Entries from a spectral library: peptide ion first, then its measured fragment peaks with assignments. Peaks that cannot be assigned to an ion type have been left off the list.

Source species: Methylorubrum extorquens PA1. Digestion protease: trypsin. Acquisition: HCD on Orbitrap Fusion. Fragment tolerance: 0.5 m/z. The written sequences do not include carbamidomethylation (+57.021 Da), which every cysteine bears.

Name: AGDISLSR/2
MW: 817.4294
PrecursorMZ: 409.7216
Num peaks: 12
129.1 466 b(2)
157.2 201 y(1)-H2O
175.1 198 y(1)
244.0 499 b(3)
262.2 50 y(2)
375.2 184 y(3)
376.1 30 y(3) 13C
445.3 80 y(4)-NH3
462.2 999 y(4)
463.3 164 y(4) 13C
690.5 96 y(6)
747.5 83 y(7)
Conf.: confident